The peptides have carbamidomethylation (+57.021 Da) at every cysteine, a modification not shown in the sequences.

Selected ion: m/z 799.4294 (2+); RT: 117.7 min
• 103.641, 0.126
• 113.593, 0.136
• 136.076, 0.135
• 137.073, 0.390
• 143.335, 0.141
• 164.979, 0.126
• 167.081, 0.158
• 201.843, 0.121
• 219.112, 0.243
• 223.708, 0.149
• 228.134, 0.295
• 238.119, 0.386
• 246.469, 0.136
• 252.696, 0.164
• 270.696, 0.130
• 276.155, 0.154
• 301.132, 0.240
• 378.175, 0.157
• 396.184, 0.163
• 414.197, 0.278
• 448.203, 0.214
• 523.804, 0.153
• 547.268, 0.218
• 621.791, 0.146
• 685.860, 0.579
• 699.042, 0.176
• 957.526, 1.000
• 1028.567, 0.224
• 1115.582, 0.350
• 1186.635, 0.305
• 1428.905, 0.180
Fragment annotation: y2 +EK (276.155) | y4 +GD (448.203) | y5 +V (547.268) | y9 (957.526) | y10 +A (1028.567) | y11 +S (1115.582) | y12 +A (1186.635) | y14^2 +PS (685.860) | b2 +LN (228.134) | PSASA internal (414.197)
Rank 1: LNPSASAPTLVVGDEK [99%]
Modified residues: none; Chemical formula: C69H116N18O25; Precursor error: +5.2 ppm; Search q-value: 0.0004; Measured neutral mass: 1596.844 Da; Stretches of unproven order: L1-N2, P3-S4, P8-V11, G13-D14, E15-K16

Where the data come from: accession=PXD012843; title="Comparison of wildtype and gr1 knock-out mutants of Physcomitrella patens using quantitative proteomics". The material is from Physcomitrium patens. Sample details: material: protonema; treatment: high light; time: 1 h; mixed genotypes: wild type background (plastid roGFP2 sensor line) and gr1 knockout. Digestion enzyme: trypsin. Mass spectrometer: Q Exactive. Fragmentation method: HCD.